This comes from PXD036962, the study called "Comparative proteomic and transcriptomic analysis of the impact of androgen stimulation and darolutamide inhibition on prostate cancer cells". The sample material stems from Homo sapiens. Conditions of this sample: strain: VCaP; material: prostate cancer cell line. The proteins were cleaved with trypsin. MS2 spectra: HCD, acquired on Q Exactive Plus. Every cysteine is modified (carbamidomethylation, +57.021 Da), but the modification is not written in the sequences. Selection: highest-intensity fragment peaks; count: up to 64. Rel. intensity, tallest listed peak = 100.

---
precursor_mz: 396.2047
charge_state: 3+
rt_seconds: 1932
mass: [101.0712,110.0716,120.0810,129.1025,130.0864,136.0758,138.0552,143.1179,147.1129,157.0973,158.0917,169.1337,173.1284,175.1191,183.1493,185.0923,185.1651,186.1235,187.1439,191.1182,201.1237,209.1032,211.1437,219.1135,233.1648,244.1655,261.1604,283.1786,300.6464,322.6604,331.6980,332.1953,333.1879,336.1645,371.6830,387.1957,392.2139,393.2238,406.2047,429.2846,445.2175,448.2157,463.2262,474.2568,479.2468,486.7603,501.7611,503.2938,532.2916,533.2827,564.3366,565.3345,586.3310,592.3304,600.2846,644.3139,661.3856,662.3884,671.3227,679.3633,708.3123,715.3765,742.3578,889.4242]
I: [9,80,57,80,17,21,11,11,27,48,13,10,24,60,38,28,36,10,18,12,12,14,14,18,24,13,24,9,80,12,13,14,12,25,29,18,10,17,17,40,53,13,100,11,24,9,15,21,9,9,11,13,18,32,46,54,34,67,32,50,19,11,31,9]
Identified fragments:
- 175.1191: y(1) +R
- 406.2047: y(4) +GSS
- 463.2262: y(5) +G
- 600.2846: y(6) +H
- 300.6464: y(6)(2+)
- 671.3227: y(7) +A
- 336.1645: y(7)(2+)
- 742.3578: y(8) +A
- 371.6830: y(8)(2+)
- 889.4242: y(9) +F
- 445.2175: y(9)(2+)
- 501.7611: y(10)(2+) +L
- 185.0923: b(2) +SP
- 158.0917: y(1)-NH3
- 157.0973: a(2)
- 183.1493: int. PL-CO
- 191.1182: int. FA-CO
- 209.1032: int. AH
- 211.1437: int. PL
- 219.1135: int. FA
- 233.1648: int. LF-CO
- 261.1604: int. LF
- 332.1953: int. LFA
- 110.0716: imm. H
- 120.0810: imm. F
Best candidate: SPLFAAHGGSSR
Confidence in the match: confident, 99%
Formula: C51H79N17O16
Calculated monoisotopic mass: 1185.5891 Da
Precursor mass error: +2.7 ppm
Observed mass: 1185.592 Da